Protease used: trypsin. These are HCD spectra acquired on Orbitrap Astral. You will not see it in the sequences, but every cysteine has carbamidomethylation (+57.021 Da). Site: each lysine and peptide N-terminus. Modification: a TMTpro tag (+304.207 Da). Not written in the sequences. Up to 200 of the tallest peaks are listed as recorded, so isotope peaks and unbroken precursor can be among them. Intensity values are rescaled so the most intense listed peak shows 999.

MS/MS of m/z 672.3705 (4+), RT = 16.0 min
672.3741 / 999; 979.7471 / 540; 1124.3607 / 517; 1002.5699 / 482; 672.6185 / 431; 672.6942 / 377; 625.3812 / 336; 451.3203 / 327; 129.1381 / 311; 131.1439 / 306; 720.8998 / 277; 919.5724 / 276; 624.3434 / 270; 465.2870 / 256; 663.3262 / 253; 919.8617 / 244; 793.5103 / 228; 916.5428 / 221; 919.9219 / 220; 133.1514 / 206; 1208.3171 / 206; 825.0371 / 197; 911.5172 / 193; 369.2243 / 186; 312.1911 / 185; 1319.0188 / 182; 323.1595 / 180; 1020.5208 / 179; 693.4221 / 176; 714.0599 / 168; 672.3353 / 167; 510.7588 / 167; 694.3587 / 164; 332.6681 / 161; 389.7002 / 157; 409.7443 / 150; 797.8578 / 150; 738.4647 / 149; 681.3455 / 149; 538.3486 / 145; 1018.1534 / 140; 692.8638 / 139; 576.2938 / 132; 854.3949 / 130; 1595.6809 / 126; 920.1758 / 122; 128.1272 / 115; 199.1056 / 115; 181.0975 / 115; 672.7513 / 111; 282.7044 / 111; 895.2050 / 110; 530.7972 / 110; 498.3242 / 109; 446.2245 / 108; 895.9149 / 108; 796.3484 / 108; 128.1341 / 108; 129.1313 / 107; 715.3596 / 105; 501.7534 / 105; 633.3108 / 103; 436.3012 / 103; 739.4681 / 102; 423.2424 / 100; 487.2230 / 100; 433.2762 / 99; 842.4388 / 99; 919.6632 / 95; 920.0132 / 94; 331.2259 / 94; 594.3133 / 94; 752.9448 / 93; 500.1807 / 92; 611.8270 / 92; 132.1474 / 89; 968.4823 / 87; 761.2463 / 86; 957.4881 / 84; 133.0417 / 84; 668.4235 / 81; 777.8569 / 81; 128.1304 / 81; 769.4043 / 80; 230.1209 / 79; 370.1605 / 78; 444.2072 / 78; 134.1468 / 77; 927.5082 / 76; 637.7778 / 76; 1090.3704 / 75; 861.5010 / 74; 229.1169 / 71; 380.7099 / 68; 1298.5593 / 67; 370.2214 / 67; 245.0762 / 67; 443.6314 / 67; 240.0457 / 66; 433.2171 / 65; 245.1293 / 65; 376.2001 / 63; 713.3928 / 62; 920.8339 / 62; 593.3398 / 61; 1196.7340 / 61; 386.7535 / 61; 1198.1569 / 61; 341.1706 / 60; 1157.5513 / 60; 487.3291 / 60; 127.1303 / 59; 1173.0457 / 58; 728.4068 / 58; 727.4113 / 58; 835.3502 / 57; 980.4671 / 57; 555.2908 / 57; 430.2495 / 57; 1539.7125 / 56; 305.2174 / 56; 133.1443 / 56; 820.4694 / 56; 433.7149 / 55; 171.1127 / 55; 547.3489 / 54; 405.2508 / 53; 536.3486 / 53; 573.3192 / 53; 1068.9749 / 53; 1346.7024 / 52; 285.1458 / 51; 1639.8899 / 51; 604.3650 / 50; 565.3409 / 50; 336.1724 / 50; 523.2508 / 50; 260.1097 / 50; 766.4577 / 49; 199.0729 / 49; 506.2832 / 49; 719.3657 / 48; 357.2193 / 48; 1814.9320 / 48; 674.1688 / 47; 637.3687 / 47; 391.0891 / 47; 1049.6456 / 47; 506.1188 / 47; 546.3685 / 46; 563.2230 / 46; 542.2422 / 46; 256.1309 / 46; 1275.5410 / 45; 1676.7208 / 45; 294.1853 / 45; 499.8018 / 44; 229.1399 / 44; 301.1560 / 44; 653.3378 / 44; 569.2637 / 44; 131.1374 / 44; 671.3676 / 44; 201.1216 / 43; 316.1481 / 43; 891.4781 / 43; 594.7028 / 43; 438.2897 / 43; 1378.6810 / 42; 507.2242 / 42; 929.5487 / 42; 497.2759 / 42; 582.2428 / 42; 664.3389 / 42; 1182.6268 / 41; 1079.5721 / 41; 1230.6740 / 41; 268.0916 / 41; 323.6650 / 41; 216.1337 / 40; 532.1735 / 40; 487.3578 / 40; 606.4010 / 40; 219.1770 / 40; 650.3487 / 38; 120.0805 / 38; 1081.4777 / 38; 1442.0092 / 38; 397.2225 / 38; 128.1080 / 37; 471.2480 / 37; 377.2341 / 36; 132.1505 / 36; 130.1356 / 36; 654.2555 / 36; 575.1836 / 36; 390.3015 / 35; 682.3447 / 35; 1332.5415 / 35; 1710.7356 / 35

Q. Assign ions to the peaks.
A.
* 451.3203 = y1 +K
* 538.3486 = y2 +S
* 625.3812 = y3 +S
* 738.4647 = y4 +I
* 1049.6456 = y7 +PTL
* 1196.7340 = y8 +F
* 720.8998 = y10^2 +DE
* 594.3133 = b3 +SDS
* 681.3455 = b4 +S
* 891.4781 = b6 +PI
* 1020.5208 = b7 +E
* 576.2938 = b3-18
* 663.3262 = b4-18
* 672.3741 = prec^4
* 120.0805 = immonium F
* 305.2174 = tag ion
* 127.1303 = reporter ion
* 128.1272 = reporter ion
* 128.1304 = reporter ion
* 128.1341 = reporter ion
* 129.1313 = reporter ion
* 129.1381 = reporter ion
* 130.1356 = reporter ion
* 131.1374 = reporter ion
* 131.1439 = reporter ion
* 132.1474 = reporter ion
* 132.1505 = reporter ion
* 133.1443 = reporter ion
* 133.1514 = reporter ion
* 134.1468 = reporter ion
* 682.3447 = b4 iso1
* 739.4681 = y4 iso1

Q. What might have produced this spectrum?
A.
* SDSSPIEIIDEFPTLISSK, 0.99

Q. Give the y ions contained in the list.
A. y1, y2, y3, y4, y7, y8 and y10.

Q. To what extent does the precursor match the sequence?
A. The theoretical value, m/z 672.3725, yields a relative error of -3.0 ppm.

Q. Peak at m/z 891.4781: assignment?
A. You are looking at b6 at m/z 891.4781, which corresponds to the first 6 residues (SDSSPI), charge 1+.